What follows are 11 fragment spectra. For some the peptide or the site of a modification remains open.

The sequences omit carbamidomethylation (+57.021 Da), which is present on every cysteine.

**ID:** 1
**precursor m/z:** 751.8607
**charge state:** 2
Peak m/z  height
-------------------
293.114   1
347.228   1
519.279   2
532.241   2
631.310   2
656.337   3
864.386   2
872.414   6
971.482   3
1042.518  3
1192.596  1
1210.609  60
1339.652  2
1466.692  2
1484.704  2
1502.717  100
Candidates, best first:
1) YEPAAVSEHGDK(lac)K: fairly confident
Backbone bonds with an ion: 8 of 12
Source protein: Sodium/potassium-transporting ATPase subunit alpha-1 (Atp1a1, Q8VDN2)
Precursor neutral mass: 1501.707 Da
Residues the ladder does not order: P3-A4, S7-E8, G10-D11, K12-K13
Fragment matches:
293.114 b2
347.228 y2
519.279 y4
532.241 b5
631.310 b6
656.337 y5
872.414 y7
971.482 y8
1042.518 y9
1192.596 y11-H2O
1210.609 y11
1339.652 y12
1502.717 prec

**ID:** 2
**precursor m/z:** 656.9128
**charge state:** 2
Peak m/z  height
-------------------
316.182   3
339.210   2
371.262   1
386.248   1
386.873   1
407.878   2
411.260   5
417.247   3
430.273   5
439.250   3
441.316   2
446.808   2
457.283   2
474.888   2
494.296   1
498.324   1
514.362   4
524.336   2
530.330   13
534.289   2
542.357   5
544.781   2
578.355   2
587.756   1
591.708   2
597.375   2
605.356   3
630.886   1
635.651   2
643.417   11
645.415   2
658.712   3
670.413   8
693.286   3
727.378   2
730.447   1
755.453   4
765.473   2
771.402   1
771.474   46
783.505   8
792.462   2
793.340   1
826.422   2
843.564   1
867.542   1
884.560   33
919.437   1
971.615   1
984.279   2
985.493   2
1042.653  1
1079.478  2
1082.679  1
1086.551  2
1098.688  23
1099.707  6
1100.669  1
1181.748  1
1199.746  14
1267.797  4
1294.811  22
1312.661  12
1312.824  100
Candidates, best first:
1) LTK(hib)LQILELR: fairly confident
Backbone bonds with an ion: 7 of 9
Source protein: Erbin (Erbin, Q80TH2)
Precursor neutral mass: 1311.811 Da
Residues the ladder does not order: E8-R10
Fragment matches:
411.260 b3-H2O
417.247 y3
514.362 a4
530.330 y4
542.357 b4
643.417 y5
670.413 b5
771.474 y6
783.505 b6
867.542 y7-NH3
884.560 y7
1098.688 y8
1199.746 y9
1312.824 prec

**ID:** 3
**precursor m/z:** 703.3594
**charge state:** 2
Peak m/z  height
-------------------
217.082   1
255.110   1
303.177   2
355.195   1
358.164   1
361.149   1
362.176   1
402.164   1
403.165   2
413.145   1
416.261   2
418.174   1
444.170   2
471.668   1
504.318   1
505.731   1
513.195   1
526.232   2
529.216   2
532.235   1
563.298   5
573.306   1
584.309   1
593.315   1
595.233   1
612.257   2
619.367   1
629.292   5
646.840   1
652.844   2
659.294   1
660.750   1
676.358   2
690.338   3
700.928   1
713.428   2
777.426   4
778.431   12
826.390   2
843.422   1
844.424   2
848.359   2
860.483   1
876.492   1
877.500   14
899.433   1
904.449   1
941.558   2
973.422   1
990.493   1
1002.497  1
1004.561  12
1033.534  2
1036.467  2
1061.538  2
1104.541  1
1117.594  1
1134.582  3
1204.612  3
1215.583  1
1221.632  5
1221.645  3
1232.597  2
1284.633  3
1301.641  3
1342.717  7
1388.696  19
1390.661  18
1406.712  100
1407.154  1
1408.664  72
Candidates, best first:
1) NASEQVK(hib)M(ox)LQR: tentative
Precursor neutral mass: 1404.704 Da
Fragment matches:
255.110 b3-H2O
303.177 y2
402.164 b4
416.261 y3
513.195 b5-NH3
563.298 y4
612.257 b6-NH3
629.292 b6
713.428 y5-CH4SO
777.426 y5
826.390 b7-NH3
843.422 b7
844.424 b7+i
876.492 y6
973.422 b8-NH3
1004.561 y7

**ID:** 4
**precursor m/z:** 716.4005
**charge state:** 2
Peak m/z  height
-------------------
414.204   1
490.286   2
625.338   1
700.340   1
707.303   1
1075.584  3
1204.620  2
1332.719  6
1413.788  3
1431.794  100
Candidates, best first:
1) VKETELELK(hib)EK: doubtful
Precursor neutral mass: 1430.786 Da
Fragment matches:
490.286 y3
1075.584 y8
1204.620 y9
1332.719 y10
1431.794 prec

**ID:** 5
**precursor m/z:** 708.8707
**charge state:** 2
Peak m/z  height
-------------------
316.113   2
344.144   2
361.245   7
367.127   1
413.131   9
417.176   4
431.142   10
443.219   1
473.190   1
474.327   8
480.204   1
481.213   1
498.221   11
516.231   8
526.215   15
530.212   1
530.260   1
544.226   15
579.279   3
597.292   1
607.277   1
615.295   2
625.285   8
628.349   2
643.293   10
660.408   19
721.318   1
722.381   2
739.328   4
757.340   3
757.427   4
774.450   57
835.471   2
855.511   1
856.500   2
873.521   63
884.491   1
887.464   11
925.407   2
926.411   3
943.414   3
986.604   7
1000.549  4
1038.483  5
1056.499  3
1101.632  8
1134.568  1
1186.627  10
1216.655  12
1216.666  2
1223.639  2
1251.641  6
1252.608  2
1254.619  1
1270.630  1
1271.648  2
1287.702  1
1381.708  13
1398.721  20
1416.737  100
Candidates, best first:
1) EADDIVNWLK(hib)K: fairly confident
Backbone bonds with an ion: 10 of 10
Source protein: Protein disulfide-isomerase (P4hb, P09103)
Precursor neutral mass: 1415.727 Da
Residues the ladder does not order: none
Fragment matches:
316.113 b3
344.144 int(DDI)
361.245 y2
413.131 b4-H2O
431.142 b4
474.327 y3
516.231 a5
526.215 b5-H2O
544.226 b5
615.295 a6
625.285 b6-H2O
628.349 int(NWLK(hib))
643.293 b6
660.408 y4
739.328 b7-H2O
757.340 b7
757.427 y5-NH3
774.450 y5
856.500 y6-NH3
873.521 y6
925.407 b8-H2O
943.414 b8
986.604 y7
1038.483 b9-H2O
1056.499 b9
1101.632 y8
1216.655 y9
1252.608 b10-H2O
1270.630 b10
1287.702 y10
1416.737 prec

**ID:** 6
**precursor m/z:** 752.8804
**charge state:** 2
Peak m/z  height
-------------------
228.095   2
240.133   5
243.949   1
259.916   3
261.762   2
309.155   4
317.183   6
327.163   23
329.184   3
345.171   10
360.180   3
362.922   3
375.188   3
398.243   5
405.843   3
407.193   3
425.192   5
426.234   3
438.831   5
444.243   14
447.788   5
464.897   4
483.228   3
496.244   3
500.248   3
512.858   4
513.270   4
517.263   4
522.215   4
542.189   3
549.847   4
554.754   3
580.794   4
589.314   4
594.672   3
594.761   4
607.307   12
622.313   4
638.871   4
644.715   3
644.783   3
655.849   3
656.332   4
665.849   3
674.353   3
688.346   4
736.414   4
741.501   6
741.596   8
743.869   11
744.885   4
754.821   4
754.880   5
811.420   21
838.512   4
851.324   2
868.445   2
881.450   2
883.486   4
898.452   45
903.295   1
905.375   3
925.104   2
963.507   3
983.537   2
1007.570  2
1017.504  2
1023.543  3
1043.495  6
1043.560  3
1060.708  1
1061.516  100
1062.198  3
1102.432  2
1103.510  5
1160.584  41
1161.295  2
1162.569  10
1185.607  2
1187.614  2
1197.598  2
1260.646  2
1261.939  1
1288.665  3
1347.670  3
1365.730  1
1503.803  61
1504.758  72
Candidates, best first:
1) ASSVVYSATKDYK(hib): doubtful
2) ASSVVYSATK(hib)DYK: doubtful
The peaks do not settle the modification site.
Precursor neutral mass: 1503.746 Da
Fragment matches, taking the likeliest candidate:
228.095 b3-H2O
327.163 b4-H2O
407.193 int(KDY)
426.234 b5-H2O
444.243 b5
580.794 y9²⁺
607.307 b6
622.313 y4-NH3
743.869 prec-H2O²⁺
811.420 y6
898.452 y7
1043.495 y8-H2O
1061.516 y8
1160.584 y9
1504.758 prec

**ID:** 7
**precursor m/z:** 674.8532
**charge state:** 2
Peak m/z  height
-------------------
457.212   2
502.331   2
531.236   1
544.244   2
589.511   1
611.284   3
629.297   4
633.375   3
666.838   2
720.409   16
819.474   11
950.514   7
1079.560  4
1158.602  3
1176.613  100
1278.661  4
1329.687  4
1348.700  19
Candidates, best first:
1) ATPEMVSMLK(hib)R: fairly confident
Backbone bonds with an ion: 7 of 10
Source protein: Glutaryl-CoA dehydrogenase, mitochondrial (Gcdh, Q60759)
Precursor neutral mass: 1347.692 Da
Residues the ladder does not order: A1-T2, L9-R11
Fragment matches:
457.212 int(PEMV)
502.331 y3
544.244 int(PEMVS)
611.284 b6-H2O
629.297 b6
633.375 y4
720.409 y5
819.474 y6
950.514 y7
1079.560 y8
1158.602 y9-H2O
1176.613 y9
1348.700 prec

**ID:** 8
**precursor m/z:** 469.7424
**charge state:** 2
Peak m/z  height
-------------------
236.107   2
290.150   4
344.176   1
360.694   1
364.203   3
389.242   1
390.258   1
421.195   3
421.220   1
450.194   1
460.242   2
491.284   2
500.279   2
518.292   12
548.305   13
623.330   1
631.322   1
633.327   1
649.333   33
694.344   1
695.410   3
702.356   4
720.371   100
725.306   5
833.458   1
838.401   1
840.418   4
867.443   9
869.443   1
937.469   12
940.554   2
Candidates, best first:
1) AFAMEK(hib)R: fairly confident
Backbone bonds with an ion: 4 of 6
Source protein: Mitochondrial potassium channel ATP-binding subunit (Abcb8, Q9CXJ4)
Precursor neutral mass: 937.470 Da
Residues the ladder does not order: E5-R7
Fragment matches:
290.150 b3
360.694 y5²⁺
421.195 b4
500.279 y3-H2O
518.292 y3
631.322 y4-H2O
649.333 y4
702.356 y5-H2O
720.371 y5
867.443 y6

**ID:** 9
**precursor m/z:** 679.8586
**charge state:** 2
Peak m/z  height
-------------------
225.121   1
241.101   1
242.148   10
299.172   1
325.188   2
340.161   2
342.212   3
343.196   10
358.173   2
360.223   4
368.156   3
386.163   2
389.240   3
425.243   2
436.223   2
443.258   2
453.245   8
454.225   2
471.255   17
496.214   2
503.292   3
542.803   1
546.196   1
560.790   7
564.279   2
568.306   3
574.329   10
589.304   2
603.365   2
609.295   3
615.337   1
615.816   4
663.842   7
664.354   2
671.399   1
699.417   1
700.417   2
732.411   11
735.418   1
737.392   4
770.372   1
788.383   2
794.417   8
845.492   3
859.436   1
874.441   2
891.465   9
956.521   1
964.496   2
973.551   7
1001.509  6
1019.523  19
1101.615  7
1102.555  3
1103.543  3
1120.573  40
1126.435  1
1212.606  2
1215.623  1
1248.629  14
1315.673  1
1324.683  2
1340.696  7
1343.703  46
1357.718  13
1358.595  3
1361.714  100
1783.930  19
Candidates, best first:
1) EQQQIEK(hib)EIK: tentative
Precursor neutral mass: 1357.703 Da
Fragment matches:
358.173 a3
368.156 b3-H2O
386.163 b3
389.240 y3
496.214 b4-H2O
542.803 y8-NH3²⁺
603.365 y4
609.295 b5-H2O
615.337 y9²⁺
732.411 y5
845.492 y6
956.521 y7-NH3
973.551 y7
1101.615 y8
1212.606 b9

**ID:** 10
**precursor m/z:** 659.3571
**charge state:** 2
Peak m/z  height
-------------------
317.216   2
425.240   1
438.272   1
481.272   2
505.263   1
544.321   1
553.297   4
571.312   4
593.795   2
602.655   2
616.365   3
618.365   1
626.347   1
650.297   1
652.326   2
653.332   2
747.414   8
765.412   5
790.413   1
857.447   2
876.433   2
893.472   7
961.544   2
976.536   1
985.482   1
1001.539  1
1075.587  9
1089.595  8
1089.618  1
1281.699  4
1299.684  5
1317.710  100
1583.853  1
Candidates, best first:
1) LENK(hib)MEGIGLK: fairly confident
Backbone bonds with an ion: 5 of 10
Source protein: PRA1 family protein 3 (Arl6ip5, Q8R5J9)
Precursor neutral mass: 1316.700 Da
Residues the ladder does not order: L1-E2, E6-I8, G9-K11
Fragment matches:
317.216 y3
481.272 y8²⁺
553.297 b4-H2O
571.312 b4
616.365 y6
747.414 y7
961.544 y8
1075.587 y9
1317.710 prec

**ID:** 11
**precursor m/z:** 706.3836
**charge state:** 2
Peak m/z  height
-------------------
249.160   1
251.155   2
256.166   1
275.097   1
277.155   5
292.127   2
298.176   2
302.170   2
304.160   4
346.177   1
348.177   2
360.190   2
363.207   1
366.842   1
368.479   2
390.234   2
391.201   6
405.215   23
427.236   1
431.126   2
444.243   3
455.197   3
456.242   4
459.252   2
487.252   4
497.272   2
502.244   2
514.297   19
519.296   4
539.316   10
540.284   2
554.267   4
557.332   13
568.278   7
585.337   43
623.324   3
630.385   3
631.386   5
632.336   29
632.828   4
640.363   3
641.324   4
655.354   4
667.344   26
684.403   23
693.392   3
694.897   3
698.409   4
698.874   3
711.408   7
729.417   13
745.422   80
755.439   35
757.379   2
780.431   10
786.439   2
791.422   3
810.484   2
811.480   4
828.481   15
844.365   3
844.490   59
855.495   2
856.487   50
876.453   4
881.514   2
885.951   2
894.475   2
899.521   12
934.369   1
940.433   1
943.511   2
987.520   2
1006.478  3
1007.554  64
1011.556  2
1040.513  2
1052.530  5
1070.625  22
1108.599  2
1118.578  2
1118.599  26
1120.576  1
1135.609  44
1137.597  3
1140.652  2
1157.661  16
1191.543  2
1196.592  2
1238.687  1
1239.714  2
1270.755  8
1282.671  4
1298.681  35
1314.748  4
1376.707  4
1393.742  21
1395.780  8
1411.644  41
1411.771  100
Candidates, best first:
1) IYQYVINK(hib)ER: fairly confident
Backbone bonds with an ion: 8 of 9
Source protein: CTP synthase 1 (Ctps1, P70698)
Precursor neutral mass: 1410.753 Da
Residues the ladder does not order: E9-R10
Fragment matches:
249.160 a2
277.155 b2
304.160 y2
391.201 int(QYV)
405.215 b3
455.197 int(YQY)
540.284 a4
568.278 b4
632.336 y4
641.324 y9-NH3²⁺
667.344 b5
745.422 y5
780.431 b6
844.490 y6
876.453 b7-H2O
894.475 b7
1007.554 y7
1108.599 b8
1118.578 y8-NH3
1135.609 y8
1298.681 y9

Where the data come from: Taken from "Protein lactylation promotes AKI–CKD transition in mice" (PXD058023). This one is from Mus musculus. The protease here was trypsin. The instrument used was timsTOF Pro. Where isotope peaks gave a fragment's charge, it was converted to its singly charged m/z.